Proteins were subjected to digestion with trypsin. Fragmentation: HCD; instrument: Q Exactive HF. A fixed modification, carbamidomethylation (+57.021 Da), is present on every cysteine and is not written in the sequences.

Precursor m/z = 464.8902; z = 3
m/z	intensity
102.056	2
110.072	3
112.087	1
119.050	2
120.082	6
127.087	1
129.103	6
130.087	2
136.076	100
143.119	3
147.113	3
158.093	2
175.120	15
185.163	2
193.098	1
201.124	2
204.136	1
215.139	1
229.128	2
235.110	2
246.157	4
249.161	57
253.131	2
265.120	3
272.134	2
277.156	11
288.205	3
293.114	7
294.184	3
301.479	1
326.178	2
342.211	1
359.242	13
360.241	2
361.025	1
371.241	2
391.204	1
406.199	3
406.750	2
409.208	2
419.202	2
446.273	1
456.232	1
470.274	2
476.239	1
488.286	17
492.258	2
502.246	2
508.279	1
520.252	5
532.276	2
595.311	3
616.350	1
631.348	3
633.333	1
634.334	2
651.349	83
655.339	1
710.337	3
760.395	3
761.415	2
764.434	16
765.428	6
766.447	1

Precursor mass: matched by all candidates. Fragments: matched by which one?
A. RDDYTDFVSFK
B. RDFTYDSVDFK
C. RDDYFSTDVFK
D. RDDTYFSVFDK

It is B, RDFTYDSVDFK. Tally of matched b and y ions: 3 for A, 9 for B, 4 for C and 5 for D.

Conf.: 99%
Fragment assignments: 112.087 immonium R-NH3, 120.082 immonium F, 129.103 y1-H2O, 130.087 y1-NH3, 136.076 immonium Y, 147.113 y1, 272.134 b2, 277.156 y2-NH3, 294.184 y2, 391.204 a3, 409.208 y3, 419.202 b3, 492.258 a4, 502.246 b4-H2O, 508.279 y4, 520.252 b4, 595.311 y5, 710.337 y6
Probable co-eluting peptide: YLYEIAR (2+), giving 175.120 y1, 246.157 y2, 359.242 y3, 488.286 y4, 651.349 y5, 764.434 y6